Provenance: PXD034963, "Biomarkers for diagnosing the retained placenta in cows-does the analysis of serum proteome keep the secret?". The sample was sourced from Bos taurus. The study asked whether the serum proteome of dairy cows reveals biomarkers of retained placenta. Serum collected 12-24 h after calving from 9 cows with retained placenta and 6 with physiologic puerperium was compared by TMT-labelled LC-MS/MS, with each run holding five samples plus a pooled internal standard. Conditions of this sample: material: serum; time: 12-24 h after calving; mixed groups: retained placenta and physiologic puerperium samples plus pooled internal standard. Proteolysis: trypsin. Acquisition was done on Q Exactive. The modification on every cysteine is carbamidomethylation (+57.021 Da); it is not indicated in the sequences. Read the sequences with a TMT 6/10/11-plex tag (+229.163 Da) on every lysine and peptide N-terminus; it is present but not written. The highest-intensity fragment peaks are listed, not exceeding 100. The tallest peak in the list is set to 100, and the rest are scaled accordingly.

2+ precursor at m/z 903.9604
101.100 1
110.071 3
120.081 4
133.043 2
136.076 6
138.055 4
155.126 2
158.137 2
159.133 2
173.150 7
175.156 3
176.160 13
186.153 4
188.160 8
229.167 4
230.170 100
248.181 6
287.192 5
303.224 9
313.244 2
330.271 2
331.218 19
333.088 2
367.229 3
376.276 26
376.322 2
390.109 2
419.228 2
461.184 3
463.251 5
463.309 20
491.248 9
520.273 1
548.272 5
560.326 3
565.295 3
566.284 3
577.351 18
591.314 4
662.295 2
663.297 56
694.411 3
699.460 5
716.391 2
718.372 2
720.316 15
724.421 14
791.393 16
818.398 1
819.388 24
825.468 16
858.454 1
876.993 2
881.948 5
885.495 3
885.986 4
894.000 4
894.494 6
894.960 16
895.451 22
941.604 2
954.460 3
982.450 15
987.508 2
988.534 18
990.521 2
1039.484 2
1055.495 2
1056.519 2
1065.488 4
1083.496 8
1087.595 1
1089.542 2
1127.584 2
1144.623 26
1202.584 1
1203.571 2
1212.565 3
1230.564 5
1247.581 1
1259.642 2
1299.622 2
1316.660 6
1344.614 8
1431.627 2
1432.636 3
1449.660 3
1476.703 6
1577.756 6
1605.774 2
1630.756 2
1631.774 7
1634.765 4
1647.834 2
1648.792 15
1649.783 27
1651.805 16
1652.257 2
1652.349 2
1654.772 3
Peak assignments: 376.276 is y1 +K, 463.309 is y2 +S, 577.351 is y3 +N, 724.421 is y4 +F, 825.468 is y5 +T, 988.534 is y6 +Y, 1087.595 is y7 +V, 1144.623 is y8 +G, 1259.642 is y9 +D, 1316.660 is y10 +G, 1476.703 is y11 +C, 331.218 is b1 +T, 491.248 is b2 +C, 548.272 is b3 +G, 663.297 is b4 +D, 720.316 is b5 +G, 819.388 is b6 +V, 982.450 is b7 +Y, 1083.496 is b8 +T, 1230.564 is b9 +F, 1344.614 is b10 +N, 1431.627 is b11 +S, 560.326 is y3-NH3, 1127.584 is y8-NH3, 1065.488 is b8-H2O, 1212.565 is b9-H2O, 303.224 is a1, 463.251 is a2, 520.273 is a3, 791.393 is a6, 954.460 is a7, 894.960 is parent-H2O 2+, 895.451 is parent-NH3 2+, 333.088 is internal CGD, 390.109 is internal CGDG, 120.081 is imm. F, 133.043 is imm. C(cam), 136.076 is imm. Y, 230.170 is tag ion, 1432.636 is b11 M+1
Matches:
1. TCGDGVYTFNSK 99%
Share of listed intensity explained: 69% | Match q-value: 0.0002 | Protein match: Haptoglobin (HP, Q2TBU0) | Organism: Bos taurus | Order not shown by the fragments: none